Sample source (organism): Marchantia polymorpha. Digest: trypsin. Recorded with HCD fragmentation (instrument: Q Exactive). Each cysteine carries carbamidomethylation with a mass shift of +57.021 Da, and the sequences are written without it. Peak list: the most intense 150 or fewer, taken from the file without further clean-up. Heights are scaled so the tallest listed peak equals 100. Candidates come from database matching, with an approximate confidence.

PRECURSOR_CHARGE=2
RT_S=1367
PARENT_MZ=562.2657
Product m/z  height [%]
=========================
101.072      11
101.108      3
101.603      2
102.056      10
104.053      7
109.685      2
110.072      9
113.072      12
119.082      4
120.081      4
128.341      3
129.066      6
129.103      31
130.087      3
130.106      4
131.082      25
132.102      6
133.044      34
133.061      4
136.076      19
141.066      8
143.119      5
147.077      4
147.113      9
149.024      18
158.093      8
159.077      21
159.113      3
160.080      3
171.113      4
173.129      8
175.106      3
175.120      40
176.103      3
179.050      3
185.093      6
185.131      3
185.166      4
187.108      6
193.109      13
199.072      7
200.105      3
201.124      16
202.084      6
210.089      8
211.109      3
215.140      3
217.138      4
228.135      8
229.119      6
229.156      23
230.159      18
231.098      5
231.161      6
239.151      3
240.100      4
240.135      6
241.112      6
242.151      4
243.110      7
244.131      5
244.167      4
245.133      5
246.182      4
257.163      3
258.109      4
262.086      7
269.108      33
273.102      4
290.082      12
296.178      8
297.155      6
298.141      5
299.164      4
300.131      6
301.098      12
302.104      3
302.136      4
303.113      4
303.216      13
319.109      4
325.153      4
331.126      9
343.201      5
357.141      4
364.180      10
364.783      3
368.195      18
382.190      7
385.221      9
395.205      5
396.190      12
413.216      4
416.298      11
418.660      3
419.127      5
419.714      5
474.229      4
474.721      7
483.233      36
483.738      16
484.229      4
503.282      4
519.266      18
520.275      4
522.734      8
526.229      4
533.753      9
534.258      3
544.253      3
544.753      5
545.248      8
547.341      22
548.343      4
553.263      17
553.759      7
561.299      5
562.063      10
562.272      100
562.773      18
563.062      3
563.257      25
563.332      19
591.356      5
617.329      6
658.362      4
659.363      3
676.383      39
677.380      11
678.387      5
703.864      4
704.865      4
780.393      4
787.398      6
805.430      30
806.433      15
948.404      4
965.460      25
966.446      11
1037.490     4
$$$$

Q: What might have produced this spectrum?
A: GTCEEMLKR 99%

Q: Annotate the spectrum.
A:
ion	m/z
imm. K	101.11
imm. E	102.06
imm. M	104.05
a(2)	131.08
imm. C(cam)	133.04
b(2)-H2O	141.07
y(1)-NH3	158.09
b(2)	159.08
b(2) M+1	160.08
y(1)	175.12
b(3)-H2O	301.10
b(3)-H2O M+1	302.10
y(2)	303.22
b(3)	319.11
y(3)	416.30
internal CEE	419.13
y(7)-H2O(2+)	474.23
y(7)-NH3(2+)	474.72
y(7)(2+)	483.23
y(7)(2+) M+1	483.74
y(8)(2+)	533.75
y(8)(2+) M+1	534.26
y(4)	547.34
y(4) M+1	548.34
precursor-H2O(2+)	553.26
y(5)	676.38
y(5) M+1	677.38
y(5) M+2	678.39
y(6)	805.43
y(6) M+1	806.43
y(7)	965.46

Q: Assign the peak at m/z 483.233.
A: Assignment for m/z 483.233: y(7)(2+), i.e. the last 7 residues (CEEMLKR), charge 2+.